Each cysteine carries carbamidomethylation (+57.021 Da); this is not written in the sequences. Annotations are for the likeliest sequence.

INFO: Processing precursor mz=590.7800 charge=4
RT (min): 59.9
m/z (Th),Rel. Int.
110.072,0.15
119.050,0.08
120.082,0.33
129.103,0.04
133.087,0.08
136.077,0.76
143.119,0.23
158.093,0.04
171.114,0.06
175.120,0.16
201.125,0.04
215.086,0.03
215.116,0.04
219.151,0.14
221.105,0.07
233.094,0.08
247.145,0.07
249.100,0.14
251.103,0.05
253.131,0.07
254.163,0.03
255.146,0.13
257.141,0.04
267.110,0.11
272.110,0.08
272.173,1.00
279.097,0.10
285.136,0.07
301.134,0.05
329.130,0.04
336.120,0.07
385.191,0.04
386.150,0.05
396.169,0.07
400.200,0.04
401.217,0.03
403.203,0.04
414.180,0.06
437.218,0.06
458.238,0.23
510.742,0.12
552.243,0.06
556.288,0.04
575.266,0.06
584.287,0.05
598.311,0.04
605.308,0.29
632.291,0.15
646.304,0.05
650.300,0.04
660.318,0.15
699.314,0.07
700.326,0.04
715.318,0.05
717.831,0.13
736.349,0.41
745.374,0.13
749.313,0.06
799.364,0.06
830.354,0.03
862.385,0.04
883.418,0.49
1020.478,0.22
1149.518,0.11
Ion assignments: y1 +R at 175.120; y2 +P at 272.173; y3 +E at 401.217; y4 +G at 458.238; y5 +F at 605.308; y6 +M at 736.349; y7 +F at 883.418; y8 +H at 1020.478; y8++ at 510.742; y9 +E at 1149.518; y9++ at 575.266; y11++ +GI at 660.318; y12++ +D at 717.831; y13++ +Y at 799.364; b2 +VF at 247.145; b6 at 650.300; y1-NH3 at 158.093; y2-H2O at 254.163; y2-NH3 at 255.146; b6-H2O at 632.291; b7-H2O at 745.374; a2 at 219.151; int. GL-CO at 143.119; int. GL at 171.114; int. EH-H2O at 249.100; int. YD-CO at 251.103; int. HF-CO at 257.141; int. EH at 267.110; int. YD at 279.097; int. HF at 285.136; int. YDG at 336.120; int. EHF-H2O at 396.169; int. TMGL at 403.203; int. EHF at 414.180; int. GIEH at 437.218; immonium H at 110.072; immonium F at 120.082; immonium Y at 136.077
Peptide call: VFNTMGLYDGIEHFMFGEPR [99%]
Formula: C108H154N26O30S2; Theoretical neutral mass: 2359.0766 Da; Mass error: +6.1 ppm; Bonds covered: 14 of 19; From protein: Melanoma-associated antigen B10 (MAGEB10, Q96LZ2); Location: 226-245; Organism: Homo sapiens; Measured neutral mass: 2359.091 Da; Order not shown by the fragments: V1-F2, N3-G6, G10-I11

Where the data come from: Species: Homo sapiens. The digesting enzyme was trypsin. MS/MS fragmentation: HCD.